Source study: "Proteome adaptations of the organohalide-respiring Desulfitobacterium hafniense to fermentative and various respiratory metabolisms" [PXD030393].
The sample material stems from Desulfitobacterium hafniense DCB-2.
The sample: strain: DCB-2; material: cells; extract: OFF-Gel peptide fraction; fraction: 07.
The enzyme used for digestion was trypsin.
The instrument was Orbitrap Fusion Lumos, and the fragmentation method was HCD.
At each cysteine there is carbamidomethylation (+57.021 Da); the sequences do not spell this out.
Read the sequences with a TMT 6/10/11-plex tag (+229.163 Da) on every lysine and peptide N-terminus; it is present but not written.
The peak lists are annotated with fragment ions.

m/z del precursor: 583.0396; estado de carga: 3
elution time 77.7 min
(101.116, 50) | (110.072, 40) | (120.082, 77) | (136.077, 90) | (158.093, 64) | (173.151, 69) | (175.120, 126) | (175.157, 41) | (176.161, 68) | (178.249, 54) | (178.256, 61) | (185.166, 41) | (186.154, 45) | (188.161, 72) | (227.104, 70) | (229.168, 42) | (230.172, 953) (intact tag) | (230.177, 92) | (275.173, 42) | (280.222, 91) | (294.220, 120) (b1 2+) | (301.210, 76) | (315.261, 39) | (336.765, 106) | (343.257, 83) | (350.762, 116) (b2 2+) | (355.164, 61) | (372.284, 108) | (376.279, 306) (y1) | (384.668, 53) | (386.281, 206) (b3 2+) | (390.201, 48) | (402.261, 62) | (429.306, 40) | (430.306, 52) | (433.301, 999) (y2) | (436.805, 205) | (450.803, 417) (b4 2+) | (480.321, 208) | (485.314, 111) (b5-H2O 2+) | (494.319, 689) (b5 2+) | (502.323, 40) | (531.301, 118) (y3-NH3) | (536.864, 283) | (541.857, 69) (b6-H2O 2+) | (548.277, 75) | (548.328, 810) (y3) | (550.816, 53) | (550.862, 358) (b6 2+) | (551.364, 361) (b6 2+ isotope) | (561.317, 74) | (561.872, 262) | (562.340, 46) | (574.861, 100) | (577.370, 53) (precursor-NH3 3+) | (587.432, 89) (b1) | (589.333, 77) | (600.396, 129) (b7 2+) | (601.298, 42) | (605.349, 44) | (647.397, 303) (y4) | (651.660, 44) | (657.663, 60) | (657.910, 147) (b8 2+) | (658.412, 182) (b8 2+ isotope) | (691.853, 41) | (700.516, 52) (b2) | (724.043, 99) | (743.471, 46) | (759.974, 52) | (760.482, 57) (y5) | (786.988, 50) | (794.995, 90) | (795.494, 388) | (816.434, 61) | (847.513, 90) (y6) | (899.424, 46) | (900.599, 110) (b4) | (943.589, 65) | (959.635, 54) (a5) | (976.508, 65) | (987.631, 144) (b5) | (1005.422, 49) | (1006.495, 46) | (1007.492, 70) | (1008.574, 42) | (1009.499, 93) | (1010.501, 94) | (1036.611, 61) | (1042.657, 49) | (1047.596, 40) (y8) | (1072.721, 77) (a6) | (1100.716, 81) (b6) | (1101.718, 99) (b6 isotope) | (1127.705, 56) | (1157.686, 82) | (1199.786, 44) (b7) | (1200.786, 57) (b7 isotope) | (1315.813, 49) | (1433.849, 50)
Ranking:
- KLAESLVN[Deamidated]GK | 99%
Calculated monoisotopic mass: 1746.0860 Da
Explained intensity: 58%
Protein match: UPF0251 protein Dhaf_1981 (Dhaf_1981, B8FRA6)
Protein positions: 76-85
Taxon: Desulfitobacterium hafniense
Precursor neutral mass: 1746.097 Da
Stretches of unproven order: none